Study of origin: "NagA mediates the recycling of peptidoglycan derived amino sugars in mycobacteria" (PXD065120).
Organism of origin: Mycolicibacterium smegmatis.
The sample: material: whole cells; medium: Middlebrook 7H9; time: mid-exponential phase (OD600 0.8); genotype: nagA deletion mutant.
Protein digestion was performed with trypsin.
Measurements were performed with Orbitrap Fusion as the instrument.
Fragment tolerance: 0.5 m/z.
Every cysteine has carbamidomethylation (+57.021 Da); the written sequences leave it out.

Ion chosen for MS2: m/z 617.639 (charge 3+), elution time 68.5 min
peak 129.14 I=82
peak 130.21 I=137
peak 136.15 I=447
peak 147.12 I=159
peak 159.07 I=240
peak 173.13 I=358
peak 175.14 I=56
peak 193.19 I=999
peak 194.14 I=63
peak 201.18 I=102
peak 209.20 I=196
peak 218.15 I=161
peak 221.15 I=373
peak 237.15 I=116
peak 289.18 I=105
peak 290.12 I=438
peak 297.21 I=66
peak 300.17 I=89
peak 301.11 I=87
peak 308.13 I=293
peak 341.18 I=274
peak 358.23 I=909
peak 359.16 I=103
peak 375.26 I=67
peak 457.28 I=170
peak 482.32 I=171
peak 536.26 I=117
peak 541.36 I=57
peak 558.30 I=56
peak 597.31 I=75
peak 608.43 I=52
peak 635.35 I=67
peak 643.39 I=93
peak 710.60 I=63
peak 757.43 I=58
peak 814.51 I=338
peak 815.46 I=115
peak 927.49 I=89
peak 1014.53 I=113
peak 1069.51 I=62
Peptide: HVALDVFDDELDHAVR - 99%
Molecular formula: C81H123N23O27; Calculated mass: 1849.8959 Da; Intensity explained: 26%; Bond coverage: 10 of 15; Observed mass: 1849.895 Da
Fragment ions: y1 175.14, y3^2 173.13, y4 482.32, y5 597.31, y6 710.60, y9 1069.51, b2 237.15, b3 308.13, b5 536.26, b6 635.35, b3-18 290.12, a2 209.20